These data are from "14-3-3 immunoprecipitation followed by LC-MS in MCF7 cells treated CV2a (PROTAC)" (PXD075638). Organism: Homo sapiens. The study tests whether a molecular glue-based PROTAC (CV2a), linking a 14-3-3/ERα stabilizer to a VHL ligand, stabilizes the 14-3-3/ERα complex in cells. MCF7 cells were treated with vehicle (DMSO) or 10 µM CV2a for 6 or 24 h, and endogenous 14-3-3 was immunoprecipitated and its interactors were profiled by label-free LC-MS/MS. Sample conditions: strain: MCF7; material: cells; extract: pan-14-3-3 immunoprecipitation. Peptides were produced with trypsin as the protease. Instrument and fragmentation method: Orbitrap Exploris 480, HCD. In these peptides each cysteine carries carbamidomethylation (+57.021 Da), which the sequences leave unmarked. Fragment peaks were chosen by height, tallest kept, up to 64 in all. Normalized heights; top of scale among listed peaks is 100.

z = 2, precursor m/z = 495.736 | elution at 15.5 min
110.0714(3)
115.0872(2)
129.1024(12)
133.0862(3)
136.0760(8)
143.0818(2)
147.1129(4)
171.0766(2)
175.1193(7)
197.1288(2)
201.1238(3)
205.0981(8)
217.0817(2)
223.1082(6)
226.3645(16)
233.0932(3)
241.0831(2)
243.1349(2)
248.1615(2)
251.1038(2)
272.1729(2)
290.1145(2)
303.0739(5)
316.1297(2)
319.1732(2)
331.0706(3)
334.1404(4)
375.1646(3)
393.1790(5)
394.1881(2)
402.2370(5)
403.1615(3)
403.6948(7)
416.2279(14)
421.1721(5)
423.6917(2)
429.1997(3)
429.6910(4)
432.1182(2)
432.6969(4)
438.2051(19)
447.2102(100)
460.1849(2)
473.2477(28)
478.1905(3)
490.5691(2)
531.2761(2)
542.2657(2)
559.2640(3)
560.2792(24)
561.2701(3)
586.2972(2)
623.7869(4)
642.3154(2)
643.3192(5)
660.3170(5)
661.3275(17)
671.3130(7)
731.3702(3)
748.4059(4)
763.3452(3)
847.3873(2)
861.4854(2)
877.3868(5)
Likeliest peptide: IGGAQEMER
Conf.: 60%
What each peak is: y1 = 175.1193 | y8 = 877.3868 | y6 = 763.3452